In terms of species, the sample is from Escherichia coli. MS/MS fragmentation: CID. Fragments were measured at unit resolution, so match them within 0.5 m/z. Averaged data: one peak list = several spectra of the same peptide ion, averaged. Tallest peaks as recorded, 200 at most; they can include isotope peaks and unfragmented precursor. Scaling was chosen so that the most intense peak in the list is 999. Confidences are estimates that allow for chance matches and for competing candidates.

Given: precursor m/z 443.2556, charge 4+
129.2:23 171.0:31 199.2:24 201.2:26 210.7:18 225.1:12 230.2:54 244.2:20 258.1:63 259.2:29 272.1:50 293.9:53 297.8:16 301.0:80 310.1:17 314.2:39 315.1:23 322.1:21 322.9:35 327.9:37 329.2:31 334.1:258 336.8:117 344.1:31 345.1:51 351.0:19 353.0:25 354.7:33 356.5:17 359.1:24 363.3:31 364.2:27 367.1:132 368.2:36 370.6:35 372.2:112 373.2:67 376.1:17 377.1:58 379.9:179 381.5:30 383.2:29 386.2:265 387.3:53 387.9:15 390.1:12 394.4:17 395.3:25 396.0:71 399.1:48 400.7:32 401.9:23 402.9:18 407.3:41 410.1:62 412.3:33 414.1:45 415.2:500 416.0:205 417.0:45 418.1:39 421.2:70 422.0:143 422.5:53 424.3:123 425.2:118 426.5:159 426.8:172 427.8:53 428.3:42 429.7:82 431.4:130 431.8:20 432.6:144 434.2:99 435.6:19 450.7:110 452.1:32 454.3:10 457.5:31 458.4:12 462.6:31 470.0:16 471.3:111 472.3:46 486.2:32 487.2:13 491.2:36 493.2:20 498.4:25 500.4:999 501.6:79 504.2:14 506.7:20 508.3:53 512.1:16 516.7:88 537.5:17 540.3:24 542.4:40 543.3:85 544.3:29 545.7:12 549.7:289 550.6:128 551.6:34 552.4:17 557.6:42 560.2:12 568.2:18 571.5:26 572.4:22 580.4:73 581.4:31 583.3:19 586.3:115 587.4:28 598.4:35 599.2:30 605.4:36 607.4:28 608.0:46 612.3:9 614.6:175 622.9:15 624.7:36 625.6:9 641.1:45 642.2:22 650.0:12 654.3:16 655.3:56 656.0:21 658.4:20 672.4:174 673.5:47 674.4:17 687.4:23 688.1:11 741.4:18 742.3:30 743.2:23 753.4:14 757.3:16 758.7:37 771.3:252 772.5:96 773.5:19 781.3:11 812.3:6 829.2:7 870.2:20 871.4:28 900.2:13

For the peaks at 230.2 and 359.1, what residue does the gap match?
A residue mass of 129.0, that of glutamate (E), matches the observed gap of 128.9.

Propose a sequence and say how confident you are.
TKELAEVVAAATPVKDK, probability 0.99

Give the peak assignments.
586.3 (y5), 687.4 (y6), 379.9 (y7^2), 415.2 (y8^2), 450.7 (y9^2), 500.4 (y10^2), 334.1 (y10^3), 549.7 (y11^2), 367.1 (y11^3), 614.6 (y12^2), 230.2 (b2), 359.1 (b3), 543.3 (b5), 672.4 (b6), 336.8 (b6^2), 771.3 (b7), 386.2 (b7^2), 372.2 (y3-H2O), 426.8 (b8-H2O^2), 544.3 (b5 M+1), 587.4 (y5 M+1), 673.5 (b6 M+1)

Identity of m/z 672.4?
The peak at m/z 672.4 belongs to b6, i.e. the first 6 residues (TKELAE), charge 1+.

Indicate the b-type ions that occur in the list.
b2, b3, b5, b6 and b7.